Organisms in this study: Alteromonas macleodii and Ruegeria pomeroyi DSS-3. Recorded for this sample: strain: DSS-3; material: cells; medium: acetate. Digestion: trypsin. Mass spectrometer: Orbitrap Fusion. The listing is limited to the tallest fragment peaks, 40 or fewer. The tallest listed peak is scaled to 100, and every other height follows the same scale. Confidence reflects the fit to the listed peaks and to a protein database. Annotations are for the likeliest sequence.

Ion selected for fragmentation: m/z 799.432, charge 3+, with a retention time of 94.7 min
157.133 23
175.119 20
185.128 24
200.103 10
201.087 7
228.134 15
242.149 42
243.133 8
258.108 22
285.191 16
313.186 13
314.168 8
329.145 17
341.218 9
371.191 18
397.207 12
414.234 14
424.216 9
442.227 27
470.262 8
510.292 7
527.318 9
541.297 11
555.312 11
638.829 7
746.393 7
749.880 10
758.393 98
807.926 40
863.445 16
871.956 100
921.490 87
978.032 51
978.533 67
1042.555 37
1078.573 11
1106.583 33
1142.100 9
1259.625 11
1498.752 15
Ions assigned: y1 (175.119) | y6 (746.393) | y10++ (638.829) | y13++ (758.393) | y14++ (807.926) | y15++ (871.956) | y16++ (921.490) | y17++ (978.032) | y18++ (1042.555) | y20++ (1106.583) | y21++ (1142.100) | b2 (185.128) | b3 (242.149) | b4 (313.186) | b5 (442.227) | b6 (555.312) | y10-NH3 (1259.625) | y13-NH3 (1498.752) | y13-NH3++ (749.880) | y15-NH3++ (863.445) | b5-H2O (424.216) | a2 (157.133) | a4 (285.191) | a5 (414.234) | a6 (527.318) | AGA internal (200.103) | AE internal (201.087) | VQ internal (228.134) | EL internal (243.133) | GAE internal (258.108) | AEL internal (314.168) | AGAE internal (329.145) | LVQ internal (341.218) | GAEL internal (371.191) | ELVQ internal (470.262) | y17++ isotope (978.533)
Top candidate: LAGAELVQVPAAPYRNPNNFVR, probability 99%
Mods: none; Chemical formula: C108H170N32O30; Calculated mass: 2395.2761 Da; Matched intensity: 96%; Bonds covered: 12 of 21; Protein: Pyridoxal-phosphate dependent enzyme (SPO1921, Q5LS49); Location: 108-129; Organism: Ruegeria pomeroyi; Neutral mass: 2395.274 Da